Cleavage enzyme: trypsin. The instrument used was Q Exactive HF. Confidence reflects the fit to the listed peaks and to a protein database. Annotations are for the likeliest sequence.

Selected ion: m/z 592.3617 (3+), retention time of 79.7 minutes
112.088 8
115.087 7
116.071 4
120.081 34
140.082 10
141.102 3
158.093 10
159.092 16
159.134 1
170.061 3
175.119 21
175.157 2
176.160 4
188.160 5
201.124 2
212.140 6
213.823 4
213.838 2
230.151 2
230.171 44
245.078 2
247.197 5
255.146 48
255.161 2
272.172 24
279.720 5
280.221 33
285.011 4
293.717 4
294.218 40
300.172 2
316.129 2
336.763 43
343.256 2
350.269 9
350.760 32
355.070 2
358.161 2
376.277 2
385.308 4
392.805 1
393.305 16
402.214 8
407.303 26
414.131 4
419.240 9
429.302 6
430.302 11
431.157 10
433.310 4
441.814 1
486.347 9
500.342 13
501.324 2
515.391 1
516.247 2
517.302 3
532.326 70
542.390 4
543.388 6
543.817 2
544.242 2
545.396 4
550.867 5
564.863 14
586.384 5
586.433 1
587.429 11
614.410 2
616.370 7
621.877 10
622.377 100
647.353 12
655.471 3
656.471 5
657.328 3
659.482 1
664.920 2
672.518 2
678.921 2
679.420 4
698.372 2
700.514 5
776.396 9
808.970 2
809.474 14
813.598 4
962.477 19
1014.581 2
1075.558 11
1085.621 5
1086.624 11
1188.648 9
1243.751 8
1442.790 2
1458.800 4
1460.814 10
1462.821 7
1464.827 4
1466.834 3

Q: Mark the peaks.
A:
* 175.12 = y1 +R
* 272.17 = y2 +P
* 419.24 = y3 +F
* 532.33 = y4 +I
* 647.35 = y5 +D
* 776.40 = y6 +E
* 962.48 = y7 +W
* 1075.56 = y8 +I
* 1188.65 = y9 +I
* 587.43 = b1 +[TMT6plex]-K[TMT6plex]
* 294.22 = b1^2
* 700.51 = b2 +I
* 350.76 = b2^2
* 813.60 = b3 +I
* 407.30 = b3^2
* 500.34 = b4^2 +W
* 564.86 = b5^2 +E
* 1243.75 = b6 +D
* 622.38 = b6^2
* 678.92 = b7^2 +I
* 158.09 = y1-NH3
* 255.15 = y2-NH3
* 402.21 = y3-NH3
* 672.52 = a2
* 245.08 = internal ED
* 300.17 = internal IW
* 316.13 = internal WE
* 358.16 = internal EDI
* 431.16 = internal WED
* 544.24 = internal IWED
* 112.09 = R-NH3 immonium
* 120.08 = F immonium
* 159.09 = W immonium
* 230.17 = tag ion

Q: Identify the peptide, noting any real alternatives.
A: [TMT6plex]-K[TMT6plex]IIWEDIFPR, confident, 99%

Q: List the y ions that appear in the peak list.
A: y1, y2, y3, y4, y5, y6, y7, y8 and y9.

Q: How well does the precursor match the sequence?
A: +4.8 ppm, based on a calculated m/z of 592.3589.

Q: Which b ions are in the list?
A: b1, b2, b3, b4, b5, b6 and b7.

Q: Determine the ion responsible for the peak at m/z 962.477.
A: The ion at m/z 962.477 is y7, corresponding to the last 7 residues (WEDIFPR), charge 1+.